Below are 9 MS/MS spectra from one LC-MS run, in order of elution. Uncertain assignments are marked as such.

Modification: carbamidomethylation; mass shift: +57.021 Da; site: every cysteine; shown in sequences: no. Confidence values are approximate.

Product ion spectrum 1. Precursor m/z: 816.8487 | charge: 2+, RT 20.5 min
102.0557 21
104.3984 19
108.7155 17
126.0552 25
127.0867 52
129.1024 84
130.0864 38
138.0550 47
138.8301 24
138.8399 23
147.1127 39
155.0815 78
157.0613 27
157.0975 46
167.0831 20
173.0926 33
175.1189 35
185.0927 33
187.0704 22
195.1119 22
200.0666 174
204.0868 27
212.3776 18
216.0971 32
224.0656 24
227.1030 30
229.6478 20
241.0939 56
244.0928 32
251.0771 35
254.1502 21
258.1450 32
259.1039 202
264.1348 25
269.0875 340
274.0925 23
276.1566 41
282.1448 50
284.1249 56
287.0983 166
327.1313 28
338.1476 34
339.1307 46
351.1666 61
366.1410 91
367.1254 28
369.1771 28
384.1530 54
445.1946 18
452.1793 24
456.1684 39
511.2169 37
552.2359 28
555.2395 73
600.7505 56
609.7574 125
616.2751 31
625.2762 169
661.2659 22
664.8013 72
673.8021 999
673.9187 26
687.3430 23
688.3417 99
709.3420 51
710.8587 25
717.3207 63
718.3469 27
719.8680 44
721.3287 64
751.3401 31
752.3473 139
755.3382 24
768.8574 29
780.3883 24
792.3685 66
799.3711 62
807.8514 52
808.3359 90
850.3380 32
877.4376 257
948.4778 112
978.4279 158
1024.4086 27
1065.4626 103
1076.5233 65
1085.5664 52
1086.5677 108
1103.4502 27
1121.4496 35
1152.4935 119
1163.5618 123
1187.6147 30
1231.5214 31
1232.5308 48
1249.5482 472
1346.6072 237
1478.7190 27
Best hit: [Formyl]-GNSPPSSGEACREEK
Confidence: 85%
Also possible: other (prob. 15%)
Modifications: formylation on the N-terminus; Calculated monoisotopic mass: 1631.6846 Da; Intensity explained: 61%; Cleavages seen: 10 of 14; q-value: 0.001; Order not fixed by the main ion series: G1-N2, G8-E9, C11-E13
Peak assignments:
m/z 673.80: y12++
m/z 1249.55: y11
m/z 269.09: b3-H2O
m/z 1346.61: y12
m/z 259.10: a3
m/z 200.07: b2
m/z 625.28: y11++
m/z 287.10: b3
m/z 978.43: y8
m/z 1152.49: y10
m/z 1065.46: y9
m/z 366.14: b4-H2O
m/z 808.34: parent-NH3++
m/z 129.10: y1-H2O
m/z 555.24: internal PPSSGE
m/z 664.80: y12-H2O++
m/z 792.37: y6
m/z 721.33: y5
m/z 717.32: y13++
m/z 384.15: b4
m/z 807.85: parent-H2O++
m/z 282.14: internal SPP
m/z 1232.53: y11-NH3
m/z 157.10: internal SP-CO
m/z 276.16: y2
m/z 147.11: y1
m/z 130.09: y1-NH3
m/z 185.09: internal SP
m/z 258.15: y2-H2O
m/z 616.28: y11-H2O++
m/z 367.13: b4-NH3
m/z 369.18: internal SPPS
m/z 264.13: internal SPP-H2O
m/z 187.07: internal GE
m/z 195.11: internal PP
m/z 102.06: immonium E
m/z 167.08: internal SP-H2O

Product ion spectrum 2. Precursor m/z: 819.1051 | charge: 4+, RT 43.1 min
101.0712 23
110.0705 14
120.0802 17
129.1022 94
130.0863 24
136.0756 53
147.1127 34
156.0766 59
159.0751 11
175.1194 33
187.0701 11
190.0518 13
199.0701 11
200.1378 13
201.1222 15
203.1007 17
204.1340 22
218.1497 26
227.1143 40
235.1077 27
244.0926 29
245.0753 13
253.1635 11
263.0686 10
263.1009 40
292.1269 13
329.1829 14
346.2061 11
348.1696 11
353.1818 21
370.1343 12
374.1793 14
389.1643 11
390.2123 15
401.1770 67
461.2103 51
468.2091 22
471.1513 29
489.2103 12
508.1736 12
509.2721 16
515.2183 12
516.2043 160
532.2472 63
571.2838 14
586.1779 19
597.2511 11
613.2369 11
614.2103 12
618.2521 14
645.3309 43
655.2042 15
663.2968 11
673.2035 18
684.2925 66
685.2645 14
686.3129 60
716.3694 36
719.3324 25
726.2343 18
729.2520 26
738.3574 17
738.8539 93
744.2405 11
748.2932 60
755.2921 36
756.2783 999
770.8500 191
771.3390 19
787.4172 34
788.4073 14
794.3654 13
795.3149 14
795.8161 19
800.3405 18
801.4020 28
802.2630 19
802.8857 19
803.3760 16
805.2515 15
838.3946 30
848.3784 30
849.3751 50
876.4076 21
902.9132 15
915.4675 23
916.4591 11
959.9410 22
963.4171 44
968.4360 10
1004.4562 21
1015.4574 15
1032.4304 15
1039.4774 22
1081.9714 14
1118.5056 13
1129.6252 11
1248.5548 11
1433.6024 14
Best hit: LRGEDDYNM[Oxidation]DENEAESETDKQAALAGNDR with an M+1 precursor
Confidence: 99%
Modifications: oxidation on M9; Calculated monoisotopic mass: 3271.3807 Da; Intensity explained: 21%; Cleavages seen: 17 of 28; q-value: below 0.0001; Order not fixed by the main ion series: L1-D5, S16-K20, Q21-A22, G26-D28
Peak assignments:
m/z 738.85: y14++ iso1
m/z 532.25: y5
m/z 686.31: b6
m/z 136.08: immonium Y
m/z 461.21: y4
m/z 849.38: b7
m/z 963.42: b8
m/z 645.33: y6
m/z 716.37: y7
m/z 175.12: y1
m/z 838.39: y16++
m/z 915.47: y9
m/z 101.07: immonium Q
m/z 959.94: y18++
m/z 802.89: y15++
m/z 738.36: y14++
m/z 902.91: y17++
m/z 1015.46: y19-H2O++
m/z 571.28: b5
m/z 1081.97: y20++
m/z 794.37: y15-NH3++
m/z 515.22: y5-NH3
m/z 613.24: b10++
m/z 253.16: b2-NH3

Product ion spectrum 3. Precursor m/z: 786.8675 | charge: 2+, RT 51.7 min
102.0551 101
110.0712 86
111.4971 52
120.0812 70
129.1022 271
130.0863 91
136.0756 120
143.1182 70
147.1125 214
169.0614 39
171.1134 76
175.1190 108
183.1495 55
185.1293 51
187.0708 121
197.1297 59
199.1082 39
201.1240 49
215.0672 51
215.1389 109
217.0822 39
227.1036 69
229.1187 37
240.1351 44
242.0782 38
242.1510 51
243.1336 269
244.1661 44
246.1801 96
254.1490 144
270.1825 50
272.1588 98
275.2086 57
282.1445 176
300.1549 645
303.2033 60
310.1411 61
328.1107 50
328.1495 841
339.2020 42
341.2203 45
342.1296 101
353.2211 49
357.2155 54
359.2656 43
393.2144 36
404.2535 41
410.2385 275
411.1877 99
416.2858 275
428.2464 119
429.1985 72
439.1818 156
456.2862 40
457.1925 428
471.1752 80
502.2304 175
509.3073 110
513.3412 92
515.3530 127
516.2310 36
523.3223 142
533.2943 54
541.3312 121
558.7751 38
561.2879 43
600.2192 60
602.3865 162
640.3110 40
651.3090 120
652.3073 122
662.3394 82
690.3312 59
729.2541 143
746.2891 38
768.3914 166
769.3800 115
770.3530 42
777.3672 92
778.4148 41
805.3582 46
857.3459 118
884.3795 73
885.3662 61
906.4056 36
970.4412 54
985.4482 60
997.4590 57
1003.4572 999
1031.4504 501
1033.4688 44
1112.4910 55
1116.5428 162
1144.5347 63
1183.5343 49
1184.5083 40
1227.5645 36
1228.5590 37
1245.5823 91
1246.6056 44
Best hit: [Formyl]-EGLELPEDEEEKK
Confidence: 70%
Also possible: other (prob. 30%)
Peak assignments:
m/z 1003.46: y8
m/z 328.15: b3
m/z 300.15: a3
m/z 457.19: b4
m/z 129.10: y1-H2O
m/z 147.11: y1
m/z 502.23: y8++
m/z 1116.54: y9
m/z 439.18: b4-H2O
m/z 729.25: internal PEDEEE
m/z 187.07: a2
m/z 342.13: internal PED
m/z 102.06: immonium E
m/z 777.37: y6
m/z 130.09: y1-NH3
m/z 1245.58: y10
m/z 662.34: y5
m/z 471.18: internal PEDE
m/z 429.20: a4
m/z 310.14: b3-H2O
m/z 985.45: y8-H2O
m/z 600.22: internal PEDEE
m/z 275.21: y2
m/z 533.29: y4
m/z 215.07: b2
m/z 404.25: y3
m/z 558.78: y9++
m/z 1228.56: y10-NH3
m/z 1227.56: y10-H2O
m/z 906.41: y7
m/z 516.23: internal EEEK

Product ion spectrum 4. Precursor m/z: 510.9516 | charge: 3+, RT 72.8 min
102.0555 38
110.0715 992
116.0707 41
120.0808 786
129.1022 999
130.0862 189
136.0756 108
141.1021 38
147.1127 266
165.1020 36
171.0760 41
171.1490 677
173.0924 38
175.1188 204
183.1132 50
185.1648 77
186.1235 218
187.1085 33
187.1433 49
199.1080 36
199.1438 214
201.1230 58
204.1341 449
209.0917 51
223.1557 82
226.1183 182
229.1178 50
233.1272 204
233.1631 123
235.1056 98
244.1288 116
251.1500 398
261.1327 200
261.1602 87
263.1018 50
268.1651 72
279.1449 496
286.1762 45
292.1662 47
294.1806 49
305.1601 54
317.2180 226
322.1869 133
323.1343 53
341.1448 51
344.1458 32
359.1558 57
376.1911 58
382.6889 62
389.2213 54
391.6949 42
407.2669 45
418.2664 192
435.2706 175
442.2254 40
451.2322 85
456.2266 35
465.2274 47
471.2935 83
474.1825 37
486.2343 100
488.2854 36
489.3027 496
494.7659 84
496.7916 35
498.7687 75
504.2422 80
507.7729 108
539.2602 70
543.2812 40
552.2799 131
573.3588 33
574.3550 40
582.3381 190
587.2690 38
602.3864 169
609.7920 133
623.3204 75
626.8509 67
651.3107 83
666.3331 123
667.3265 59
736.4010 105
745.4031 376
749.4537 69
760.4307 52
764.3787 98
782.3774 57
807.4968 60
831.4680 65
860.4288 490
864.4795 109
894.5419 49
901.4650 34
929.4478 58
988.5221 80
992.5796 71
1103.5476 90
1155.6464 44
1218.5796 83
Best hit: [Formyl]-LHPYKDFIATLGK
Confidence: 85%
Also possible: other (prob. 15%)
Modifications: formylation on the N-terminus; Calculated monoisotopic mass: 1529.8242 Da; Intensity explained: 58%; Cleavages seen: 11 of 12; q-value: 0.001; Order not fixed by the main ion series: L1-H2
Peak assignments:
m/z 129.10: y1-H2O
m/z 110.07: immonium H
m/z 120.08: immonium F
m/z 489.30: y5
m/z 279.14: b2
m/z 204.13: y2
m/z 251.15: a2
m/z 147.11: y1
m/z 317.22: y3
m/z 186.12: y2-H2O
m/z 261.13: b2-H2O
m/z 418.27: y4
m/z 130.09: y1-NH3
m/z 602.39: y6
m/z 233.16: internal FI-CO
m/z 244.13: internal KD
m/z 864.48: y8
m/z 136.08: immonium Y
m/z 764.38: b6-H2O
m/z 235.11: internal DF-CO
m/z 261.16: internal FI
m/z 651.31: internal PYKDF
m/z 471.29: y5-H2O
m/z 504.24: internal PYKD
m/z 268.17: internal IAT-H2O
m/z 992.58: y9
m/z 539.26: b4
m/z 749.45: y7
m/z 626.85: y11++
m/z 382.69: b6-H2O++
m/z 929.45: b7
m/z 201.12: y4-NH3++
m/z 782.38: b6
m/z 263.10: internal DF
m/z 292.17: internal YK
m/z 465.23: b7++
m/z 286.18: internal IAT
m/z 1155.65: y10
m/z 391.69: b6++
m/z 173.09: internal AT
m/z 456.23: b7-H2O++
m/z 496.79: y9++
m/z 187.11: y2-NH3

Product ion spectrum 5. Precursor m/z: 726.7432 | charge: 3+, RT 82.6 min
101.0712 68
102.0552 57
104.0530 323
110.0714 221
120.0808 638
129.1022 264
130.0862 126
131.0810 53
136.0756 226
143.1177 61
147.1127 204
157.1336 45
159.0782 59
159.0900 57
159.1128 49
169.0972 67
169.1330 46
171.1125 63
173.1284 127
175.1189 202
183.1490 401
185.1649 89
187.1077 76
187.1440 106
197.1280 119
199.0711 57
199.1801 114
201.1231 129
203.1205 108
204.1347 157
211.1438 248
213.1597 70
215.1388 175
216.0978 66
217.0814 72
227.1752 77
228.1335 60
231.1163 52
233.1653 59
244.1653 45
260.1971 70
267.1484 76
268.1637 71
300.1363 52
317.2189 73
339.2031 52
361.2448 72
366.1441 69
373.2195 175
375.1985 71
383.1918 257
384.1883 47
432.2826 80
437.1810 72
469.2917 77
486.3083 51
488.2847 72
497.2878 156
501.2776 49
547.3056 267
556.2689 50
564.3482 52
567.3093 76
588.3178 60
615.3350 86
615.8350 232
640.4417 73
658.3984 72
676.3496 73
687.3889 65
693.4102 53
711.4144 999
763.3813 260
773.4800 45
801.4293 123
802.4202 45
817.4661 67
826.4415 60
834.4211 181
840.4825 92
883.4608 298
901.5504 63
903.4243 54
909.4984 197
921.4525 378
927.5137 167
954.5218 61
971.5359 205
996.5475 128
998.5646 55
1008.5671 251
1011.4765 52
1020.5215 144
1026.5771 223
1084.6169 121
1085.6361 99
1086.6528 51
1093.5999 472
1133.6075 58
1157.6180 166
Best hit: KTNLMVNLGIPLGDPLQPTR with an M+1 precursor
Confidence: 99%
Modifications: none; Calculated monoisotopic mass: 2176.2038 Da; Intensity explained: 31%; Cleavages seen: 12 of 19; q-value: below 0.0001; Order not fixed by the main ion series: K1-M5, L8-G9, P15-L16, P18-T19
Peak assignments:
m/z 711.41: y6
m/z 1093.60: y10
m/z 104.05: immonium M
m/z 883.46: y8
m/z 547.31: y10++
m/z 383.19: internal PLGD
m/z 971.54: b9
m/z 175.12: y1
m/z 373.22: y3
m/z 996.55: y9
m/z 801.43: b7
m/z 1084.62: b10
m/z 268.16: internal GIP
m/z 101.07: immonium Q
m/z 687.39: b6
m/z 826.44: y7
m/z 588.32: b5
m/z 693.41: y6-H2O
m/z 339.20: internal PLQ
m/z 501.28: y4

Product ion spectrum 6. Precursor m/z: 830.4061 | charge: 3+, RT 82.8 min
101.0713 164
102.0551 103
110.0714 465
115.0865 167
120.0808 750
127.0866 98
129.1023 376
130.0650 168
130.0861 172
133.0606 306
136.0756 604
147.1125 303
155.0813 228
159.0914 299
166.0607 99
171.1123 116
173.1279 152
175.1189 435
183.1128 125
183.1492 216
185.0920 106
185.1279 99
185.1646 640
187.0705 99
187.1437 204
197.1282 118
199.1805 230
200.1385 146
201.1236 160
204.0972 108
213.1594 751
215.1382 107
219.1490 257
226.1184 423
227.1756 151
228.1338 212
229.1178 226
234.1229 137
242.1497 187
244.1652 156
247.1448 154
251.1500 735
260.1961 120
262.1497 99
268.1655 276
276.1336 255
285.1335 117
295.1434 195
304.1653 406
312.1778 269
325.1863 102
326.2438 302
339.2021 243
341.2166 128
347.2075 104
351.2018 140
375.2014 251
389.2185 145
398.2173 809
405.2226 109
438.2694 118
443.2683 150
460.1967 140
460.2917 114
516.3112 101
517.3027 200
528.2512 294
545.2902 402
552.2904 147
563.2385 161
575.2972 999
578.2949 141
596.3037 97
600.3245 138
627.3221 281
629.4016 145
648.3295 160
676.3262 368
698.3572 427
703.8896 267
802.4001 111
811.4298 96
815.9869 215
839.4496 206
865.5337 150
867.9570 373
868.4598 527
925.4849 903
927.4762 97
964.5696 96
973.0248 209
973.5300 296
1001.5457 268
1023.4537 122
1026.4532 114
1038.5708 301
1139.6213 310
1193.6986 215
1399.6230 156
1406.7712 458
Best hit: IVLLWVNNHFNDFEGDPAMTR with an M+1 precursor
Confidence: 20%
Also possible: IVLLWVN[Deamidated]NHFNDFEGDPAMTR (prob. 10%); IVLLWVNN[Deamidated]HFNDFEGDPAMTR (prob. 10%); IVLLWVNNHFN[Deamidated]DFEGDPAMTR (prob. 5%); other (prob. 55%)
A deamidated peptide is hard to tell from a heavier isotope of the unmodified one.
Peak assignments under the best match:
m/z 575.30: y5
m/z 213.16: b2
m/z 120.08: immonium F
m/z 185.16: a2
m/z 110.07: immonium H
m/z 175.12: y1
m/z 326.24: b3
m/z 159.09: immonium W
m/z 1023.45: y9
m/z 102.06: immonium E

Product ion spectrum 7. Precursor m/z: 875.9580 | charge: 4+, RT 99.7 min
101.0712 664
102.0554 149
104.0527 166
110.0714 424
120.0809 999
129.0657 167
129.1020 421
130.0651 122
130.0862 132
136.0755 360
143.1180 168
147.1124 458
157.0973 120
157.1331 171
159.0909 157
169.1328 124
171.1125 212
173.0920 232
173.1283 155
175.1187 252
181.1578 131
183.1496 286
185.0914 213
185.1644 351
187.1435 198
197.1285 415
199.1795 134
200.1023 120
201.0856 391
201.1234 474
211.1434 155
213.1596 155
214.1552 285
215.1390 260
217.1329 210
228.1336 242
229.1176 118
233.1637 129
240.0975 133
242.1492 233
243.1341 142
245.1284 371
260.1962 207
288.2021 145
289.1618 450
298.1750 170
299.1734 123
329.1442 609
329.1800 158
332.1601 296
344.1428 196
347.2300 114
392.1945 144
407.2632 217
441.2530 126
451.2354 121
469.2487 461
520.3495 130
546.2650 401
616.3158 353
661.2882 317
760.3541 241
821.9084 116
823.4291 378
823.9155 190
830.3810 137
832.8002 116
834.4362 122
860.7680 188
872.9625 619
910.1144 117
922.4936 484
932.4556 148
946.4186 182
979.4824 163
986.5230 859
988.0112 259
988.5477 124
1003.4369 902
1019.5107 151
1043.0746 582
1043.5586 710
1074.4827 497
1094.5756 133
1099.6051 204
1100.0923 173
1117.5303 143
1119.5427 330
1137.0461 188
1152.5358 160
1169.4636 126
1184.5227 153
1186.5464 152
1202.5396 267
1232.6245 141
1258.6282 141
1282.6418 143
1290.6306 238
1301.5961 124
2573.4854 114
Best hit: KGNTPLWLAANGGHLDVVQLLVQAGADVDAADNR with an M+2 precursor
Confidence: 90%
Modifications: none; Calculated monoisotopic mass: 3497.8015 Da; Intensity explained: 33%; Cleavages seen: 15 of 33; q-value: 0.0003; Order not fixed by the main ion series: K1-D16, A26-D27, A30-D32
Peak assignments:
m/z 1003.44: y10
m/z 986.52: b19++
m/z 101.07: immonium Q
m/z 872.96: b17++
m/z 1043.07: b20++
m/z 1074.48: y11
m/z 922.49: b18++
m/z 289.16: y2
m/z 110.07: immonium H
m/z 546.27: y5
m/z 823.43: b16++
m/z 661.29: y6
m/z 1202.54: y12
m/z 175.12: y1
m/z 760.35: y7
m/z 1099.61: b21++
m/z 946.42: y9
m/z 159.09: immonium W
m/z 1184.52: y12-H2O
m/z 1301.60: y13
m/z 299.17: internal VQA
m/z 200.10: internal AGA
m/z 832.80: b24+++

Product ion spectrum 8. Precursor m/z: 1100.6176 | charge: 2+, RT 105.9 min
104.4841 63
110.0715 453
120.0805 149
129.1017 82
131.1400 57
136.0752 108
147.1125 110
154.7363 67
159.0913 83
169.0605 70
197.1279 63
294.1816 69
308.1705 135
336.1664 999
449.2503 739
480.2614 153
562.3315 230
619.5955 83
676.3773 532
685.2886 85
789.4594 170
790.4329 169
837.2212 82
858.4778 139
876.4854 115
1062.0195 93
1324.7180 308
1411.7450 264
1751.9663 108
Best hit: [Formyl]-VAHILNISPPLNLNPVWFK
Confidence: 85%
Also possible: other (prob. 15%)
Modifications: formylation on the N-terminus; Calculated monoisotopic mass: 2199.2204 Da; Intensity explained: 83%; Cleavages seen: 10 of 18; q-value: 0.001; Order not fixed by the main ion series: V1-H3, P9-L13, N14-V16
Peak assignments:
m/z 336.17: b3
m/z 449.25: b4
m/z 676.38: b6
m/z 110.07: immonium H
m/z 1324.72: y11
m/z 562.33: b5
m/z 789.46: b7
m/z 790.43: y6
m/z 480.26: y3
m/z 120.08: immonium F
m/z 858.48: b8-H2O
m/z 308.17: a3
m/z 876.49: b8
m/z 147.11: y1
m/z 1751.97: y15
m/z 159.09: immonium W
m/z 129.10: y1-H2O
m/z 294.18: y2
m/z 197.13: internal PV

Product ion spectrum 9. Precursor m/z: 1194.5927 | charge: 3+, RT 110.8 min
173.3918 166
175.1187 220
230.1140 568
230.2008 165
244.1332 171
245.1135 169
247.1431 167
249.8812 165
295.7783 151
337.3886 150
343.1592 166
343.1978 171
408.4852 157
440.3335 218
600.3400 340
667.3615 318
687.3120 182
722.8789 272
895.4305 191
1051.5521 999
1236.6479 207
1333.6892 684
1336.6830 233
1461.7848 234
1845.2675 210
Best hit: TGALEGPEVDGFVKDMMELVQPSISGVDLDKFR with an M+2 precursor
Confidence: 55%
Also possible: TGALEGPEVDGFVKDMMELVQ[Deamidated]PSISGVDLDKFR with an M+1 precursor (prob. 5%); other (prob. 40%)
A deamidated peptide is hard to tell from a heavier isotope of the unmodified one.
Peak assignments under the best match:
m/z 1333.69: y12
m/z 230.11: b3
m/z 667.36: y12++
m/z 722.88: y13-NH3++
m/z 1461.78: y13
m/z 175.12: y1
m/z 1236.65: y11
m/z 343.20: b4
m/z 247.14: internal FV

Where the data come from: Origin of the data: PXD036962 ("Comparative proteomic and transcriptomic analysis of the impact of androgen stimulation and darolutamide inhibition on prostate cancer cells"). Source organism: Homo sapiens. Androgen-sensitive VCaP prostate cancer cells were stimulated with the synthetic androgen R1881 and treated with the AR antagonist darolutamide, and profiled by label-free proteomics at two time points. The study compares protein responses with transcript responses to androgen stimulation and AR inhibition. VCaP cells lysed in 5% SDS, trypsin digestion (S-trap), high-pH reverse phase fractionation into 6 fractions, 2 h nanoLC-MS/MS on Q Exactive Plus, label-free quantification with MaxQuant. Digest: trypsin. Which instrument and fragmentation? Q Exactive Plus and HCD.